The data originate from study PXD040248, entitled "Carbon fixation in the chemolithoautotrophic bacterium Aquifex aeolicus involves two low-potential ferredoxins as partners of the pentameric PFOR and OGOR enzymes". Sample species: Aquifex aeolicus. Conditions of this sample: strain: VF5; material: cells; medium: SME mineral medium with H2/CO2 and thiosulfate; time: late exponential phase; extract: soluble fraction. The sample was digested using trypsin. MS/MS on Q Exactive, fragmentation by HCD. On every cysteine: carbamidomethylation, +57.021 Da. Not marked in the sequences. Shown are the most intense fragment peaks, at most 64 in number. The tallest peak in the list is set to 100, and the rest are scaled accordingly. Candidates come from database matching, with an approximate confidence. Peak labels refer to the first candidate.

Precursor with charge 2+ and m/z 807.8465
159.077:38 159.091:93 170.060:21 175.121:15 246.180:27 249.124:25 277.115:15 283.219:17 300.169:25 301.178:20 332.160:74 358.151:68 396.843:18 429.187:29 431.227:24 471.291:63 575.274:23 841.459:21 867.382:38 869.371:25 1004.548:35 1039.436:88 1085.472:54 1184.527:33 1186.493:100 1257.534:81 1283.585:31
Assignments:
1186.493 y10
159.091 W immonium
1039.436 y9
1257.534 y11
358.151 b3
867.382 y7
429.187 b4
575.274 y5
175.121 y1
Top hit: NGWAFGDYEVEGDR 90%
Modifications: none; Bonds covered: 6 of 13; Protein's organism: Aquifex aeolicus; Precursor neutral mass: 1613.678 Da